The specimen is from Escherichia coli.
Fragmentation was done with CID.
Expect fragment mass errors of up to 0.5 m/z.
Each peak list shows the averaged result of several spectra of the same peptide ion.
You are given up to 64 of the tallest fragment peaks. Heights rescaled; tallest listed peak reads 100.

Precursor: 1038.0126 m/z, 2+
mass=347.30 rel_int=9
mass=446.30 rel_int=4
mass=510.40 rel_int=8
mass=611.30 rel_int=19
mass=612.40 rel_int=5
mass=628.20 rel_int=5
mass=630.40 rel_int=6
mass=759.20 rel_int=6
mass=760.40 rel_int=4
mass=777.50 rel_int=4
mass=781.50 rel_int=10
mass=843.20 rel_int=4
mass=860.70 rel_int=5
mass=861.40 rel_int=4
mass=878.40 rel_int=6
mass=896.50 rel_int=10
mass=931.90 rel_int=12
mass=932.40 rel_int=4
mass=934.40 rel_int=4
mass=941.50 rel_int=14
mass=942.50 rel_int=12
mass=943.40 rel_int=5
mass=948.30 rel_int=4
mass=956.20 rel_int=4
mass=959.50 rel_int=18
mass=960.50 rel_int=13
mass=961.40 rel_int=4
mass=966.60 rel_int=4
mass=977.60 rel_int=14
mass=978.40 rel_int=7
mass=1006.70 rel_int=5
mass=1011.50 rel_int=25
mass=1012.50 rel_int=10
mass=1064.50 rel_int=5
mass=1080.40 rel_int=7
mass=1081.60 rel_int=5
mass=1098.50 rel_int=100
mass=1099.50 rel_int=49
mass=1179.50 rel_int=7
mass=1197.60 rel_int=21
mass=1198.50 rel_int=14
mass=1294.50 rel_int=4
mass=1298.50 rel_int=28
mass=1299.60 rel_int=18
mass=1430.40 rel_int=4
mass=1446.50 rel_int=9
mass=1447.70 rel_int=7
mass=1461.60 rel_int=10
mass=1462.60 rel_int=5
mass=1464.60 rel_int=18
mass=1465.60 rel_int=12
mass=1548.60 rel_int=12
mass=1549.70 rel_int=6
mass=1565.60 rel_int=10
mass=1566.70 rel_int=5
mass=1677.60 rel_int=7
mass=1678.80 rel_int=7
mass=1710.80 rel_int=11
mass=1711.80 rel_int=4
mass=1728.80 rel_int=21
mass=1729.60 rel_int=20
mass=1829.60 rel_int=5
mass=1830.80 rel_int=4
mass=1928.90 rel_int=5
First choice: NVLAESYTVSDDGITYTVK 99%
Mods: none
Taxon: Escherichia coli
Order not shown by the fragments: N1-V2, L3-A4, E5-S6, G13-I14, T17-V18
Identified fragments:
- 347.30: y3
- 611.30: y5
- 781.50: y7
- 896.50: y8
- 1011.50: y9
- 1098.50: y10
- 1197.60: y11
- 1298.50: y12
- 1461.60: y13
- 1677.60: y15
- 931.90: y17²⁺
- 777.50: b7
- 977.60: b9
- 1064.50: b10
- 1294.50: b12
- 1464.60: b14
- 1565.60: b15
- 1728.80: b16
- 1928.90: b18
- 1080.40: y10-H2O
- 759.20: b7-H2O
- 861.40: b8-NH3
- 959.50: b9-H2O
- 1446.50: b14-H2O
- 1710.80: b16-H2O
- 1548.60: y14 or b15-NH3
- 612.40: y5 13C
- 978.40: b9 13C
- 1012.50: y9 13C
- 1099.50: y10 13C
- 1198.50: y11 13C
- 1299.60: y12 13C
- 1462.60: y13 13C
- 1465.60: b14 13C
- 1566.70: b15 13C